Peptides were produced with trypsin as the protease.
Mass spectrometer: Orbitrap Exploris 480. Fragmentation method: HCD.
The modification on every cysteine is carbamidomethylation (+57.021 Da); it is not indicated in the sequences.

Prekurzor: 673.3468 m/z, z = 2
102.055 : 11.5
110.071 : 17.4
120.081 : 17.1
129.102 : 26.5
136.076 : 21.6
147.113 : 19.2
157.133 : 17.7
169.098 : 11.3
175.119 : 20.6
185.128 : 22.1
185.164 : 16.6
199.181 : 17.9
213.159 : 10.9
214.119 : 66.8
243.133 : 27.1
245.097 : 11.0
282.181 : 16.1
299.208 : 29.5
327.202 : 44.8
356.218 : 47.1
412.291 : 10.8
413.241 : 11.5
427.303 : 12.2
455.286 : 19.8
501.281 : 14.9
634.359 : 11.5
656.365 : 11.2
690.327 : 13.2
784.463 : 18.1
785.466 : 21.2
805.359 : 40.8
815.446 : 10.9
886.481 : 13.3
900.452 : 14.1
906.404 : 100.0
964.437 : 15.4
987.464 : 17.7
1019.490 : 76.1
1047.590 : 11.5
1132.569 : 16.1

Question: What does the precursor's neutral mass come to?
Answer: Result 1344.679 Da; calc: (m/z − 1.00728) × 2.

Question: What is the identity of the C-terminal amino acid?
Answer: K = lysine.

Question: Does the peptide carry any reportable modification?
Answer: Yes, report deamidation on N7.

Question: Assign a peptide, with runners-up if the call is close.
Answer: GGVILTN[+0.9840]DEDLAK (confidence 0.99)

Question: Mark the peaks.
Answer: 102.055: imm. E; 129.102: y1-H2O; 147.113: y1; 157.133: int LA-CO; 185.128: int LA; 185.164: int VI-CO; 213.159: int VI; 214.119: b3; 299.208: a4; 327.202: b4; 656.365: b7; 690.327: y6; 805.359: y7; 906.404: y8; 1019.490: y9; 1132.569: y10

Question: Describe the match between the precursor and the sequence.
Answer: The theoretical m/z is 673.3459, which gives an error of +1.3 ppm.

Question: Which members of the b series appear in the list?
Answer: b3, b4 and b7.

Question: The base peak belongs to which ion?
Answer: What appears at m/z 906.404 is y8, namely the last 8 residues (TNDEDLAK), charge 1+.